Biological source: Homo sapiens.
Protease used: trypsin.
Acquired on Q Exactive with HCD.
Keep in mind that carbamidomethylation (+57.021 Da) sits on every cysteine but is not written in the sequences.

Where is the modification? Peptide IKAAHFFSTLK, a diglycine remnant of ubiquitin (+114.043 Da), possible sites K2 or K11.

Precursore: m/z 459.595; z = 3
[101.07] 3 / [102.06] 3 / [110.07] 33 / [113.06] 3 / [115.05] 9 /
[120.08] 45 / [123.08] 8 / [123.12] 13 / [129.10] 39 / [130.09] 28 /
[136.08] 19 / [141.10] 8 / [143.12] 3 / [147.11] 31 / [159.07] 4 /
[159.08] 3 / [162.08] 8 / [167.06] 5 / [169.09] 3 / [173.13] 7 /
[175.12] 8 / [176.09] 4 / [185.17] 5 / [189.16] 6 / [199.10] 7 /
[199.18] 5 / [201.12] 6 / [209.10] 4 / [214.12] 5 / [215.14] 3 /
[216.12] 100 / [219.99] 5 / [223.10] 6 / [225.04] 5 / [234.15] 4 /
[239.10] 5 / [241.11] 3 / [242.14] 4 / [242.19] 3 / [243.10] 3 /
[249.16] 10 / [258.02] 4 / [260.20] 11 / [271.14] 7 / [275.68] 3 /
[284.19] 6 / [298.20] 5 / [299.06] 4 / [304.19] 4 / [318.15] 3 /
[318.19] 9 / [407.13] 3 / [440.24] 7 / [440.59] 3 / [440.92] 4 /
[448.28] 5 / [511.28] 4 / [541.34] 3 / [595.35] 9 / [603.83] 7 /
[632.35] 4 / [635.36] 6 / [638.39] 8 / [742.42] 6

K2 bears the modification, and the peptide is IK(gg)AAHFFSTLK. K2, not K11, is consistent with y1 at 147.11, y2 at 260.20 and y5 at 595.35.

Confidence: 0.99
Fragment assignments:
- immonium H, 110.07
- immonium F, 120.08
- y1-H2O, 129.10
- y1-NH3, 130.09
- y1, 147.11
- y2-H2O, 242.19
- y2, 260.20
- b5²⁺, 318.19
- y7²⁺, 440.24
- y4, 448.28
- y9²⁺, 511.28
- y5, 595.35
- y10²⁺, 632.35
- b5, 635.36
- y6, 742.42